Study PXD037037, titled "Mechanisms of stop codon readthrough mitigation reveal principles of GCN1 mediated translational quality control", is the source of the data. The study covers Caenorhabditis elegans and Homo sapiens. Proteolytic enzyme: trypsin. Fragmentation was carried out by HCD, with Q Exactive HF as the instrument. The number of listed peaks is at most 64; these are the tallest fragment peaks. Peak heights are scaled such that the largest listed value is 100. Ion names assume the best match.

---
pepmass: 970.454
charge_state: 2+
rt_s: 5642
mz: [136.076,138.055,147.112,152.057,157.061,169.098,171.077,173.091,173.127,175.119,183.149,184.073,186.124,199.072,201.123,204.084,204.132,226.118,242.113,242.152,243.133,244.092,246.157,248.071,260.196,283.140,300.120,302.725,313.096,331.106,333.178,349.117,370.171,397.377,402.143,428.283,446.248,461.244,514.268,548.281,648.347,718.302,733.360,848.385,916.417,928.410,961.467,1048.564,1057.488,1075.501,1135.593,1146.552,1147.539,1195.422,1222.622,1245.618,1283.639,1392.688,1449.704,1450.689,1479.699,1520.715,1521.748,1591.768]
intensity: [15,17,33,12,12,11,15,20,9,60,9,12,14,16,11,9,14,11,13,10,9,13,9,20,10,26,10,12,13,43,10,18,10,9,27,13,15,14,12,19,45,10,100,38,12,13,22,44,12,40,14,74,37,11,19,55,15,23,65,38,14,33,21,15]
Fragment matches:
- y1 +R, 175.119
- y2 +A, 246.157
- y4 +TN, 461.244
- y5 +S, 548.281
- y7 +GQ, 733.360
- y8 +D, 848.385
- y9 +I, 961.467
- y10 +N, 1075.501
- y11 +A, 1146.552
- y12 +V, 1245.618
- y13 +F, 1392.688
- y14 +G, 1449.704
- y16 +AA, 1591.768
- b2 +C(cam)S, 248.071
- b3 +T, 349.117
- y10-18, 1057.488
- b3-18, 331.106
- b4-18, 402.143
- TA internal, 173.091
Possible sequences: {"C(cam)STAAGFVANIDGQSTNAR": "99%"}
Explained intensity: 48% | Bond coverage: 14 of 18 | Source protein: Secreted protein (CELE_Y37D8A.19, Q9XWU9) | Organism: Caenorhabditis elegans | Termini: one end was not made by the enzyme